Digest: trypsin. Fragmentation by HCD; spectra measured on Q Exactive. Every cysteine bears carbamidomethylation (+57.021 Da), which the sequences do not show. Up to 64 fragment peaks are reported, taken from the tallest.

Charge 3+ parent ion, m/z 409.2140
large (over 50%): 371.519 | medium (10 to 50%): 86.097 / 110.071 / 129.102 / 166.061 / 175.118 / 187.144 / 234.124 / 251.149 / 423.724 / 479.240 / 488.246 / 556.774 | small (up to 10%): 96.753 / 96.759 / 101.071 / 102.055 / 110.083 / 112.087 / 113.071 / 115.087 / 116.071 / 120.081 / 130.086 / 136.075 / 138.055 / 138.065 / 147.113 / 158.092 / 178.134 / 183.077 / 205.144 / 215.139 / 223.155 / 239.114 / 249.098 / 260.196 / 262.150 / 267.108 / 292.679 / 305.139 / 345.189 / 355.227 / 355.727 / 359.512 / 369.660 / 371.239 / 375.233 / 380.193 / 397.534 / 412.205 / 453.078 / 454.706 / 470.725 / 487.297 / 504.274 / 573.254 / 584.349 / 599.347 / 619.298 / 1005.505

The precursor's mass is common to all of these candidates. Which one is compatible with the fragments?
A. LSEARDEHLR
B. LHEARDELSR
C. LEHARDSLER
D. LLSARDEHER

B, LHEARDELSR.

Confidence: 99%
Fragment annotation:
m/z 86.097: immonium L/I
m/z 102.055: immonium E
m/z 110.071: immonium H
m/z 112.087: immonium R-NH3
m/z 158.092: y1-NH3
m/z 175.118: y1
m/z 223.155: a2
m/z 239.114: int HE-CO
m/z 249.098: int HE-H2O
m/z 251.149: b2
m/z 262.150: y2
m/z 267.108: int HE
m/z 371.519: y9^3+
m/z 375.233: y3
m/z 380.193: b3
m/z 423.724: y7^2+
m/z 479.240: y8-H2O^2+
m/z 488.246: y8^2+
m/z 504.274: y4
m/z 556.774: y9^2+
m/z 619.298: y5